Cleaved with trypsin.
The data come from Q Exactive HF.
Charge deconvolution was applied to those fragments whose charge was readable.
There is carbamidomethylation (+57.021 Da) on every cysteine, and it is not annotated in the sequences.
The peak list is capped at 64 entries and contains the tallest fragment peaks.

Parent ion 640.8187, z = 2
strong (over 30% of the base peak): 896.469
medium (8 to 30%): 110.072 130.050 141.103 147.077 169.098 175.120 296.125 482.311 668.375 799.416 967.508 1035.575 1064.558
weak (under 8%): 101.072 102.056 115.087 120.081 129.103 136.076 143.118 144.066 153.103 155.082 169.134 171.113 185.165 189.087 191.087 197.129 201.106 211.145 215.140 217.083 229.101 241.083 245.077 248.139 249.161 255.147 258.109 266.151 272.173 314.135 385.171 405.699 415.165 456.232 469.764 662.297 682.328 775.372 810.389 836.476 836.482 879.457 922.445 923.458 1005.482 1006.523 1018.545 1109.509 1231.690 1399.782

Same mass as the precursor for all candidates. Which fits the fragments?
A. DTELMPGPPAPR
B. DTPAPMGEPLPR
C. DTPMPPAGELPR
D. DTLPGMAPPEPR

Option B: DTPAPMGEPLPR. The number of matched b and y ions is 4 for A, 11 for B, 7 for C and 4 for D.

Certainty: 0.99
Peaks accounted for: y1 = 175.120 | y2 = 272.173 | y4 = 482.311 | y6 = 668.375 | y7 = 799.416 | y8 = 896.469 | y9 = 967.508 | y10 = 1064.558 | b2 = 217.083 | b3 = 314.135 | b4 = 385.171 | y2-NH3 = 255.147 | b3-H2O = 296.125 | a2 = 189.087 | internal-PA-CO = 141.103 | internal-PA = 169.098 | internal-PM-CO = 201.106 | internal-PL = 211.145 | internal-PM = 229.101 | internal-PAP = 266.151 | internal-PMGE = 415.165 | immonium E = 102.056